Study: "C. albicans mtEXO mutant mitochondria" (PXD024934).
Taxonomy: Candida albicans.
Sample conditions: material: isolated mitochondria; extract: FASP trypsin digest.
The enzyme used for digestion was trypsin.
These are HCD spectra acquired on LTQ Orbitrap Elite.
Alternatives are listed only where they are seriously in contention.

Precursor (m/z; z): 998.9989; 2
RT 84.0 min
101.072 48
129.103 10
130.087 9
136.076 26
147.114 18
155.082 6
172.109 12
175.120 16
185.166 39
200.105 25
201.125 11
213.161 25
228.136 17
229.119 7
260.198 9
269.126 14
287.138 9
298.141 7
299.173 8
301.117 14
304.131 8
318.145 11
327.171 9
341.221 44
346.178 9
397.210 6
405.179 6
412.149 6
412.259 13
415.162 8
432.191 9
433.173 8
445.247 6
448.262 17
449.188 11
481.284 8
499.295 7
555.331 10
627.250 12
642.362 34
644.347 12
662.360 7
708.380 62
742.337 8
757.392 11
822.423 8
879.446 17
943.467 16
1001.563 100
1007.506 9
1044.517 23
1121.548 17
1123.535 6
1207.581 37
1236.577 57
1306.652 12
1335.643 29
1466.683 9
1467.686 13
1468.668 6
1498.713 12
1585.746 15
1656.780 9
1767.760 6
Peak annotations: {"y1 +K": 147.114, "y2 +I": 260.198, "y4 +GM": 448.262, "y6 +PY": 708.380, "y7 +N": 822.423, "y8 +G": 879.446, "y9 +Q": 1007.506, "y10 +N": 1121.548, "y11 +N[+0.9840]": 1236.577, "y12 +V": 1335.643, "y13 +Y": 1498.713, "y14 +S": 1585.746, "y15 +A": 1656.780, "b2 +LV": 213.161, "b3 +Q": 341.221, "b4 +A": 412.259, "b5 +S": 499.295, "b6 +Y": 662.360, "y1-H2O": 129.103, "y1-NH3": 130.087, "b5-H2O": 481.284, "b6-H2O": 644.347, "a2": 185.166, "internal QA-CO": 172.109, "internal QA": 200.105, "internal VQ": 228.136, "internal GNP": 269.126, "internal QAS": 287.138, "internal VQA": 299.173, "internal PYG": 318.145, "internal N[+0.9840]NQG": 415.162, "internal GNPY": 432.191, "internal PYGM": 449.188, "Imm-Q": 101.072, "Imm-Y": 136.076}
Rank 1: LVQASYVN[+0.9840]NQGNPYGMIK (confidence 98%)
Monoisotopic mass: 1995.9724 Da
Matched intensity: 61%
Backbone bonds with an ion: 14 of 17
Organism: Candida albicans
Order taken from the database: L1-V2, P13-Y14, G15-M16